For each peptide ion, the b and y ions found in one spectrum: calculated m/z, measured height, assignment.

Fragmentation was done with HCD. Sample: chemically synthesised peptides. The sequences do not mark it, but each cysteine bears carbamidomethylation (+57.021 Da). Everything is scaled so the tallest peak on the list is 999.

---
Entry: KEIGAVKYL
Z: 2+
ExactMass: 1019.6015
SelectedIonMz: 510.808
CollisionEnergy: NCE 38
msms:
  - [132.102, 202, "y1"]
  - [258.145, 483, "b2"]
  - [295.165, 999, "y2"]
  - [297.186, 14, "y5^2"]
  - [371.229, 253, "b3"]
  - [423.260, 702, "y3"]
  - [428.250, 141, "b4"]
  - [445.261, 80, "b8^2"]
  - [499.287, 484, "b5"]
  - [522.329, 75, "y4"]
  - [593.366, 23, "y5"]
  - [598.356, 662, "b6"]
  - [650.387, 127, "y6"]
  - [726.451, 216, "b7"]
  - [763.471, 77, "y7"]
  - [889.514, 15, "b8"]
  - [892.514, 38, "y8"]

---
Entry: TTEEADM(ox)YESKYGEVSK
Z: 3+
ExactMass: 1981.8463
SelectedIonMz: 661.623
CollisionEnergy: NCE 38
msms:
  - [147.113, 460, "y1"]
  - [203.103, 817, "b2"]
  - [234.145, 999, "y2"]
  - [332.145, 24, "b3"]
  - [333.213, 313, "y3"]
  - [462.256, 97, "y4"]
  - [513.759, 37, "y9^2"]
  - [519.277, 449, "y5"]
  - [595.290, 106, "y10^2"]
  - [668.808, 65, "y11^2"]
  - [682.341, 553, "y6"]
  - [726.322, 59, "y12^2"]
  - [761.306, 20, "b13^2"]
  - [761.840, 53, "y13^2"]
  - [810.436, 197, "y7"]
  - [826.361, 41, "y14^2"]
  - [890.883, 28, "y15^2"]
  - [897.468, 441, "y8"]
  - [1026.510, 251, "y9"]
  - [1189.573, 190, "y10"]

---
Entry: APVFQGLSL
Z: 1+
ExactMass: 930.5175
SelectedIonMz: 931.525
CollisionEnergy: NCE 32
msms:
  - [169.097, 600, "b2"]
  - [219.134, 284, "y2"]
  - [268.166, 999, "b3"]
  - [332.218, 33, "y3"]
  - [389.239, 59, "y4"]
  - [415.234, 802, "b4"]
  - [517.298, 320, "y5"]
  - [543.293, 819, "b5"]
  - [600.314, 674, "b6"]
  - [664.366, 220, "y6"]
  - [713.398, 649, "b7"]
  - [800.430, 190, "b8"]
  - [860.488, 112, "y8"]

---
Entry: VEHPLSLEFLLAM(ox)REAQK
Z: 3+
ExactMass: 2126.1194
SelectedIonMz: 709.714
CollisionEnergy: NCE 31
msms:
  - [147.113, 135, "y1"]
  - [229.118, 90, "b2"]
  - [275.171, 53, "y2"]
  - [346.208, 65, "y3"]
  - [366.177, 770, "b3"]
  - [453.240, 20, "b8^2"]
  - [481.758, 27, "y8^2"]
  - [526.774, 22, "b9^2"]
  - [576.314, 26, "b5"]
  - [631.352, 57, "y5"]
  - [676.356, 26, "y11^2"]
  - [776.414, 202, "y13^2"]
  - [776.430, 202, "b7"]
  - [778.388, 65, "y6"]
  - [832.956, 109, "y14^2"]
  - [881.482, 999, "y15^2"]
  - [891.466, 59, "b15^2"]
  - [905.473, 154, "b8"]
  - [950.011, 107, "y16^2"]
  - [962.509, 113, "y8"]
  - [1052.541, 158, "b9"]
  - [1075.593, 34, "y9"]
  - [1165.625, 63, "b10"]
  - [1222.661, 30, "y10"]

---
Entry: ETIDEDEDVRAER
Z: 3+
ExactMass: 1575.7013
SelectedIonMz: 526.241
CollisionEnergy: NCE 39
msms:
  - [175.119, 271, "y1"]
  - [231.098, 46, "b2"]
  - [266.154, 34, "y4^2"]
  - [304.162, 35, "y2"]
  - [315.688, 999, "y5^2"]
  - [373.201, 72, "y6^2"]
  - [375.199, 115, "y3"]
  - [437.723, 309, "y7^2"]
  - [495.236, 205, "y8^2"]
  - [559.757, 383, "y9^2"]
  - [617.271, 610, "y10^2"]
  - [630.368, 26, "y5"]
  - [673.813, 155, "y11^2"]
  - [724.337, 24, "y12^2"]
  - [989.465, 6, "y8"]